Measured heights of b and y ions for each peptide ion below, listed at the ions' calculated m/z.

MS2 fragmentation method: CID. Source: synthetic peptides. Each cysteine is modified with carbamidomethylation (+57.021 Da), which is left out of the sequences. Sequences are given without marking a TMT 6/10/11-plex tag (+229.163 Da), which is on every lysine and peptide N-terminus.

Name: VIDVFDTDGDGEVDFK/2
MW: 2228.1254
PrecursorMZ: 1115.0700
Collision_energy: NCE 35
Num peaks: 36
329.239 80 b1
376.276 220 y1
442.323 140 b2
523.344 999 y2
548.280 10 y8^2
557.350 709 b3
605.793 10 y9^2
638.371 140 y3
656.418 340 b4
713.830 20 y11^2
737.440 180 y4
787.365 40 y12^2
803.486 230 b5
836.899 40 y13^2
866.482 50 y5
894.412 60 y14^2
918.513 899 b6
923.504 939 y6
950.954 60 y15^2
1019.561 130 b7
1038.531 120 y7
1095.552 839 y8
1134.588 729 b8
1191.609 50 b9
1210.579 70 y9
1306.636 749 b10
1311.627 500 y10
1426.654 150 y11
1492.700 70 b12
1573.722 210 y12
1591.769 70 b13
1672.790 280 y13
1706.796 320 b14
1787.817 120 y14
1853.864 70 b15
1900.901 80 y15

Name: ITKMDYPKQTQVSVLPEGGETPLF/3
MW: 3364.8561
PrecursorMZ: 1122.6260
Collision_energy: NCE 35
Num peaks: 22
376.223 30 y3
477.271 20 y4
524.317 80 b5^2
801.560 10 b3
833.004 10 b8^2
897.034 20 b9^2
946.452 170 y9
947.557 80 b10^2
1011.587 80 b11^2
1030.067 30 y17^2
1047.627 100 b5
1059.536 60 y10
1061.121 140 b12^2
1104.637 60 b13^2
1154.171 270 b14^2
1210.691 999 b6
1245.636 10 y12
1323.761 110 b17^2
1352.272 30 b18^2
1380.782 10 b19^2
1445.304 130 b20^2
1495.827 350 b21^2

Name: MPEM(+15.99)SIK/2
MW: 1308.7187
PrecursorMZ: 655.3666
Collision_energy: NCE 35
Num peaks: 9
361.211 999 b1
376.276 230 y1
475.265 77 y6^2
489.360 77 y2
576.392 154 y3
587.306 230 b3
723.427 115 y4
934.458 77 b6
949.523 768 y6

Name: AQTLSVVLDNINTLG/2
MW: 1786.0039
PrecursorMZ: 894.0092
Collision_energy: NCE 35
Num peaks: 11
643.398 500 b4
730.430 125 b5
746.368 250 y7
829.498 874 b6
859.452 624 y8
928.567 999 b7
958.520 500 y9
1041.651 624 b8
1144.621 250 y11
1156.677 250 b9
1383.804 624 b11

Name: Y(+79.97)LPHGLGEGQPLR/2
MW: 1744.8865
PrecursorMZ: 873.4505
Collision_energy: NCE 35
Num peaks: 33
288.203 20 y2
385.256 230 y3
435.246 20 y8^2
463.756 30 y9^2
473.200 749 b1
495.754 30 b6^2
513.314 50 y4
524.265 30 b7^2
532.286 50 y10^2
570.336 569 y5
580.812 20 y11^2
586.284 480 b2
588.786 80 b8^2
617.297 40 b9^2
637.354 50 y12^2
681.326 110 b10^2
683.337 90 b3
699.378 110 y6
729.853 30 b11^2
756.400 420 y7
786.395 200 b12^2
820.396 919 b4
877.417 40 b5
926.505 599 y9
990.501 290 b6
1047.523 130 b7
1063.564 90 y10
1160.617 999 y11
1176.565 330 b8
1233.587 80 b9
1273.701 380 y12
1361.645 300 b10
1571.782 190 b12

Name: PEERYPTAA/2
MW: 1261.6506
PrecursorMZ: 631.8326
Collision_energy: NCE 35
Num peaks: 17
262.140 10 y3
359.193 180 y4
371.208 500 b4^2
404.203 629 y7^2
452.740 320 b5^2
456.266 929 b2
501.266 490 b6^2
522.256 210 y5
551.790 569 b7^2
585.308 460 b3
587.309 999 b8^2
678.357 350 y6
741.409 170 b4
807.400 869 y7
904.473 100 b5
936.442 70 y8
1102.573 40 b7